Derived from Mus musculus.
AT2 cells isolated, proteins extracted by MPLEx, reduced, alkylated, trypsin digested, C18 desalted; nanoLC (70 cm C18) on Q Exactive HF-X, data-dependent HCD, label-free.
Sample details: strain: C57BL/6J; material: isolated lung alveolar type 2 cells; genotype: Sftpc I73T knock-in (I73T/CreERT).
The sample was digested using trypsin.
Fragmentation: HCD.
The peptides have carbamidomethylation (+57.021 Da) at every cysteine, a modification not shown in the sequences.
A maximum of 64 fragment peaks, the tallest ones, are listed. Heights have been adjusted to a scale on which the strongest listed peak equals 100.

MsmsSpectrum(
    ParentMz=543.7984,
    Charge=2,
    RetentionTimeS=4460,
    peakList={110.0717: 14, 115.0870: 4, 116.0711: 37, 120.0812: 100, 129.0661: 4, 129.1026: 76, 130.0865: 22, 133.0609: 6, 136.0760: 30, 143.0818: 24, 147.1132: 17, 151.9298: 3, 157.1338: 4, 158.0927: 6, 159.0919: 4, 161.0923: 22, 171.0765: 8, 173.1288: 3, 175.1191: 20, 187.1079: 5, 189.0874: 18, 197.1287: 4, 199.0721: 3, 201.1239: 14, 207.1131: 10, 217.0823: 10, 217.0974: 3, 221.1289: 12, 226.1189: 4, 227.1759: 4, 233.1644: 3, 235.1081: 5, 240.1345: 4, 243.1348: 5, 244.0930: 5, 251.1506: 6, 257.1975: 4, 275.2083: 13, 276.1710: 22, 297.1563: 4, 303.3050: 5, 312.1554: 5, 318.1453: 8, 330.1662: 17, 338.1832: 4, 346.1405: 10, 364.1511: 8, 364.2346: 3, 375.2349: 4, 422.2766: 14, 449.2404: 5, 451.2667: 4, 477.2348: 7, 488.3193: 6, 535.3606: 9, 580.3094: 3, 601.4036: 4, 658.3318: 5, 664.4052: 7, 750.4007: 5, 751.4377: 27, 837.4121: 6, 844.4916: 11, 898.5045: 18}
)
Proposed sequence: STFSELFKK
Confidence: confident
Formula: C51H79N11O15
Calculated mass: 1085.5757 Da
Precursor error: +6.0 ppm
Matched intensity: 54%
Observed mass: 1085.582 Da
Cleavage: one end was not made by the enzyme
Marked peaks: {"y1": 147.11, "y2": 275.21, "y3": 422.28, "y4": 535.36, "y5": 664.41, "y6": 751.44, "y7": 898.50, "b2": 189.09, "y1-H2O": 129.10, "y1-NH3": 130.09, "y2-H2O": 257.20, "b2-H2O": 171.08, "b3-H2O": 318.15, "a2": 161.09, "int. SEL-H2O": 312.16, "int. SEL": 330.17, "int. FSE-H2O": 346.14, "int. FSE": 364.15, "int. FSEL": 477.23, "imm(F)": 120.08}